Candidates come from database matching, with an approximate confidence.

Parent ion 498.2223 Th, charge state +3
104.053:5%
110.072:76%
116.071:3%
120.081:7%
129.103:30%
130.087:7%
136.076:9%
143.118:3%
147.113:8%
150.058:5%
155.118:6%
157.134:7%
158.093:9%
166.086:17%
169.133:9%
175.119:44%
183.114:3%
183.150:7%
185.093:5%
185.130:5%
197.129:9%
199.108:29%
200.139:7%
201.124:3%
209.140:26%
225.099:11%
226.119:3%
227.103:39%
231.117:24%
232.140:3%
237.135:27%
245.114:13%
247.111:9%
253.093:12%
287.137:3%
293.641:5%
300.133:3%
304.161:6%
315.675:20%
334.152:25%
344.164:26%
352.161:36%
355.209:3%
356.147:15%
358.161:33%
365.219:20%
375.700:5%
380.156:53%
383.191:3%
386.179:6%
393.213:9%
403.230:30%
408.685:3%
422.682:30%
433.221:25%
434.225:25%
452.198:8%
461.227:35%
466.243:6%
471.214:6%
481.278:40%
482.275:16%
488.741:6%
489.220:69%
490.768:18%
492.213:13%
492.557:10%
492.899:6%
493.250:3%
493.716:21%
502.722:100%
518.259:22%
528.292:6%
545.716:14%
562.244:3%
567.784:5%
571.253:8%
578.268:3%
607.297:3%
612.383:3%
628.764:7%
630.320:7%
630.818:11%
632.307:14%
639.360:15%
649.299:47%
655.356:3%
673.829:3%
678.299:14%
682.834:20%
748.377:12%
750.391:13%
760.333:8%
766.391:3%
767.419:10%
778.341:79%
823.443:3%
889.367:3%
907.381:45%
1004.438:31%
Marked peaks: 502.722: y8++; 778.341: y6; 110.072: immonium H; 489.220: b4; 649.299: y5; 907.381: y7; 175.119: y1; 227.103: int. PE; 352.161: b3; 461.227: a4; 358.161: b6++; 1004.438: y8; 403.230: y3; 422.682: b7++; 199.108: int. PE-CO; 237.135: b2; 209.140: a2; 334.152: b3-H2O; 518.259: y4; 493.716: y8-H2O++; 356.147: int. PEE; 545.716: b9++; 678.299: y11++; 492.213: precursor-H2O+++; 245.114: b4++; 253.093: int. DH; 225.099: int. DH-CO; 158.093: y1-NH3; 760.333: y6-H2O; 571.253: y9++; 628.764: y10++; 304.161: y2; 471.214: b4-H2O; 293.641: b5++; 104.053: immonium M; 889.367: y7-H2O; 287.137: y2-NH3; 562.244: y9-H2O++
Peptide: HVDHPEEMDVER (very high, 99%)
Mods: none; Elemental formula: C61H93N19O23S; Mass error: +2.6 ppm; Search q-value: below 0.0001

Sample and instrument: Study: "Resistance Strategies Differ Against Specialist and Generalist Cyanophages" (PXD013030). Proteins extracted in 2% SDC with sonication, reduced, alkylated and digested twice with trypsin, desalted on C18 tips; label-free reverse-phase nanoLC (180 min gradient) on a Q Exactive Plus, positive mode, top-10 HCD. Recorded for this sample: organism: Synechococcus; treatment: cyanophage infection. Enzyme used for proteolysis: trypsin. Fragmentation = HCD.